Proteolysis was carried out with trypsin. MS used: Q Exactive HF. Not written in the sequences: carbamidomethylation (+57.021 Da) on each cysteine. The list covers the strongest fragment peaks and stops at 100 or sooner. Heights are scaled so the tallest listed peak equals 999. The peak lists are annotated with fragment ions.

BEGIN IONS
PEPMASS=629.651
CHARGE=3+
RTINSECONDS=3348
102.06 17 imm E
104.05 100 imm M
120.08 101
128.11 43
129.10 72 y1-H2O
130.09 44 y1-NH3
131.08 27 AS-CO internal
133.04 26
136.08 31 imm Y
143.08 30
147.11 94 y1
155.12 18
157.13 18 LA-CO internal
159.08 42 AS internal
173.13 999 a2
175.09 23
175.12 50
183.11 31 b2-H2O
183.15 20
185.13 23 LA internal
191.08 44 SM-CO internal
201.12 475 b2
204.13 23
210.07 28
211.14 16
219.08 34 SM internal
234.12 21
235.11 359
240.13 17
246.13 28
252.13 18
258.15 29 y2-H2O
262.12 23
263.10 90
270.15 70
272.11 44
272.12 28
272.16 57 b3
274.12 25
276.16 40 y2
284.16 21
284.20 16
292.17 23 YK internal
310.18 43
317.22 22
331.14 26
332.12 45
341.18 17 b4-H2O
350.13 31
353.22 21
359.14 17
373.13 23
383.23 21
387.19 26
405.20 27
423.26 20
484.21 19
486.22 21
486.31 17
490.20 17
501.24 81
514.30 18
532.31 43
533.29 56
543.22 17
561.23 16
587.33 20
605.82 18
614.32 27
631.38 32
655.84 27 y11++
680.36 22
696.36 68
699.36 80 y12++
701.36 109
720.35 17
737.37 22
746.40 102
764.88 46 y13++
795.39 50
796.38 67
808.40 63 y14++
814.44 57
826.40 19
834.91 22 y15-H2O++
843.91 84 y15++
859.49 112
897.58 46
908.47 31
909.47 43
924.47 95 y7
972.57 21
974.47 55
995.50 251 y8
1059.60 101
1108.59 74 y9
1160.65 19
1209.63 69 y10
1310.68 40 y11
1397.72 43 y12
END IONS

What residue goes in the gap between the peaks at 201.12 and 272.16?
The separation is 71.04, consistent with alanine (A) at residue mass 71.04.

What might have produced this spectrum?
1. SLASMSTTLAEIYKDEK (confidence 99%)

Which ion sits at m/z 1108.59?
Ion y9 is the peak at m/z 1108.59: the last 9 residues (LAEIYKDEK), charge 1+.

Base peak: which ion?
m/z: 173.13 | Ion: a2 | Description: the first 2 residues (SL), charge 1+, minus CO

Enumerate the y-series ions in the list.
y1, y2, y7, y8, y9, y10, y11, y12, y13, y14 and y15.